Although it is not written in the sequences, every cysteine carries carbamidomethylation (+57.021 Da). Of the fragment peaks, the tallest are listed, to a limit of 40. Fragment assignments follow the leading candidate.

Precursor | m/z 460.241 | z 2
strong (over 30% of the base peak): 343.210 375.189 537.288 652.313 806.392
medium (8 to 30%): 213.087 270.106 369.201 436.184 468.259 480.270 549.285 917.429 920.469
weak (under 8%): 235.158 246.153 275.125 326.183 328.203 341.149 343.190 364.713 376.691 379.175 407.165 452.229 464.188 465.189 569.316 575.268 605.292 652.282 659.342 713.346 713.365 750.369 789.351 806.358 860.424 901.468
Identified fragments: 246.153 -> y2 +AR, 343.210 -> y3 +P, 480.270 -> y4 +H, 537.288 -> y5 +G, 652.313 -> y6 +D, 375.189 -> y7++ +P, 806.392 -> y8 +G, 326.183 -> y3-NH3, 213.087 -> internal PD, 270.106 -> internal GPD
Matches:
1) LGPDGHPAR, near certain
Mods: none | Theoretical neutral mass: 918.4672 Da | Bonds covered: 7 of 8 | Taxon: Brucella abortus | Precursor neutral mass: 918.467 Da | Order not fixed by the main ion series: A8-R9

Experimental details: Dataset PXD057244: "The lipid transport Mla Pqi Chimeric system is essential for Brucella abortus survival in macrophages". Organism of origin: Brucella abortus. The sample: material: cell lysate; extract: Strep-tag affinity pull-down of MpcA (MagStrep XT beads). Digestion enzyme: trypsin. Analysis was carried out on timsTOF Pro.